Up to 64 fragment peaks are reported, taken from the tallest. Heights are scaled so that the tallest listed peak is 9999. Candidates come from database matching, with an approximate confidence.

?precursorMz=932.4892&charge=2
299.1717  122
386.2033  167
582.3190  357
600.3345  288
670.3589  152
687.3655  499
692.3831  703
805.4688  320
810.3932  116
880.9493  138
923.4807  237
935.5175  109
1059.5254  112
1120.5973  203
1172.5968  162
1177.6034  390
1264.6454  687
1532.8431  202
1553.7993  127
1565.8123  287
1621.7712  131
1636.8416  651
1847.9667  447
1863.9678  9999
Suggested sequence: NLASK[hydroxyisobutyryl]SGWEITTTLEK [90%]
Modifications: hydroxyisobutyrylation on K5
Precursor mass error: +0.7 ppm
Explained intensity: 91%
Backbone bonds with an ion: 8 of 15
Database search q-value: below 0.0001
Precursor neutral mass: 1862.964 Da
Fragment ions: 299.17: b3 | 386.20: b4 | 582.32: b5-H2O | 600.33: b5 | 687.37: b6 | 692.38: y6 | 805.47: y7 | 923.48: p-H2O^2 | 1059.53: b9 | 1120.60: y9 | 1172.60: b10 | 1177.60: y10 | 1264.65: y11 | 1565.81: y13 | 1636.84: y14 | 1863.97: p

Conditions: Species sampled: Mus musculus. The peptides come from proteins digested with trypsin. Mass spectrometer used: timsTOF Pro. Peaks come from MaxQuant's processed lists, in which most multiply charged fragments are given as 1+.